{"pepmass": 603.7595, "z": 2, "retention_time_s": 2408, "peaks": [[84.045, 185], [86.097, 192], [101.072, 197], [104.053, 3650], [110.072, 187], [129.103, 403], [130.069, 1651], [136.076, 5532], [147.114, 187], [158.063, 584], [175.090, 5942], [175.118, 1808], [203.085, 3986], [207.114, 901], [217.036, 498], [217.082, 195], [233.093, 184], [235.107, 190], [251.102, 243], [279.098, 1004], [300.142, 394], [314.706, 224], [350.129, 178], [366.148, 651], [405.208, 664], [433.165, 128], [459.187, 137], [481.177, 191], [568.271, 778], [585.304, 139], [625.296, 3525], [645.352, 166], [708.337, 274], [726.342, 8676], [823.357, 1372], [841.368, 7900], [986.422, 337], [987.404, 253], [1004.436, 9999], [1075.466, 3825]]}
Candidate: MAYDTGYTER - 99%
Elemental formula: C51H75N13O19S
Error: +1.8 ppm
Bonds covered: 8 of 9
Order not shown by the fragments: T8-E9
Assigned peaks:
84.05  E-H2O immonium
104.05  M immonium
136.08  Y immonium
175.09  a2
175.12  y1
203.09  b2
207.11  int AY-CO
217.08  int DT
235.11  int AY
251.10  int YD-CO
279.10  int YD
366.15  b3
405.21  y3
481.18  b4
568.27  y4
625.30  y5
708.34  y6-H2O
726.34  y6
823.36  y7-H2O
841.37  y7
986.42  y8-H2O
987.40  y8-NH3
1004.44  y8
1075.47  y9

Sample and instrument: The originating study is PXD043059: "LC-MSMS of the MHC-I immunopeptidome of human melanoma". Source species: Homo sapiens. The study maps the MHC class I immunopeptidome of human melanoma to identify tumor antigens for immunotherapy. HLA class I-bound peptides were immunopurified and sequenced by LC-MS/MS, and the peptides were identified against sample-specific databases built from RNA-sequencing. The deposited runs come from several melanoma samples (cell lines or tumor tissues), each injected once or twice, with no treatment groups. Protease: none. Instrument: orbitrap.